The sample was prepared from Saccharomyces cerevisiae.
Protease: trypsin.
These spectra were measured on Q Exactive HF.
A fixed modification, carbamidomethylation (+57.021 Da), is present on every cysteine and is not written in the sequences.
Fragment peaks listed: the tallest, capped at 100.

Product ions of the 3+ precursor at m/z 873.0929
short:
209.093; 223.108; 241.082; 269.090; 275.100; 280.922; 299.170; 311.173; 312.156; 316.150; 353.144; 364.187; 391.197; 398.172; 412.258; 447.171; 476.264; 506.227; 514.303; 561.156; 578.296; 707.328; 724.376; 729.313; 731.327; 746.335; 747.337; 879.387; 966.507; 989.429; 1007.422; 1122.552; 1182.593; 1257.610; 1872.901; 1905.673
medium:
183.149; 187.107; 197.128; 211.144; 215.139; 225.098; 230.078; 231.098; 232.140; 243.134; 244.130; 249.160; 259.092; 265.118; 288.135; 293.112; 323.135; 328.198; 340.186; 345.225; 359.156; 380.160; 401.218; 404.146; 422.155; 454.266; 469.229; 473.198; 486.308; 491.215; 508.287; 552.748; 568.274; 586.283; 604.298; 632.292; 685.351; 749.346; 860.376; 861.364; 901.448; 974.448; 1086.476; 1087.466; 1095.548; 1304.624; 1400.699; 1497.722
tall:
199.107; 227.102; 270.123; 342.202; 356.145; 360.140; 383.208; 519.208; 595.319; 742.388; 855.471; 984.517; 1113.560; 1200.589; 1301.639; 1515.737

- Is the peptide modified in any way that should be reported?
  None to report.

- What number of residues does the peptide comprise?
  22 amino acid residues.

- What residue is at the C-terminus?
  R, that is, arginine.

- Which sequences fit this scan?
  IPEEYLNDKDVTSEELFSYLGR [almost certain, 99%]

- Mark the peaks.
  m/z 183.149: a2
m/z 199.107: PE-CO internal
m/z 209.093: PE-H2O internal
m/z 211.144: b2
m/z 215.139: EL-CO internal
m/z 227.102: PE internal
m/z 230.078: ND internal
m/z 231.098: EE-CO internal
m/z 232.140: y2
m/z 241.082: EE-H2O internal
m/z 243.134: EL internal
m/z 244.130: DK internal
m/z 259.092: EE internal
m/z 265.118: EY-CO internal
m/z 275.100: EY-H2O internal
m/z 293.112: EY internal
m/z 316.150: DVT internal
m/z 328.198: y3-NH3
m/z 340.186: b3
m/z 345.225: y3
m/z 356.145: PEE internal
m/z 359.156: DKD internal
m/z 364.187: SYL internal
m/z 380.160: FSY-H2O internal
m/z 391.197: YLN internal
m/z 398.172: FSY internal
m/z 404.146: EEY-H2O internal
m/z 422.155: EEY internal
m/z 447.171: TSEE internal
m/z 469.229: b4
m/z 473.198: NDKD internal
m/z 506.227: YLND internal
m/z 508.287: y4
m/z 519.208: PEEY internal
m/z 578.296: y5-NH3
m/z 595.319: y5
m/z 604.298: a5
m/z 632.292: b5
m/z 724.376: y6-H2O
m/z 742.388: y6
m/z 746.335: PEEYLN internal
m/z 855.471: y7
m/z 966.507: y8-H2O
m/z 974.448: b8
m/z 984.517: y8
m/z 1095.548: y9-H2O
m/z 1113.560: y9
m/z 1200.589: y10
m/z 1301.639: y11
m/z 1400.699: y12
m/z 1497.722: y13-H2O
m/z 1515.737: y13
m/z 1872.901: y16

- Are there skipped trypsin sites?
  1 skipped, after K9.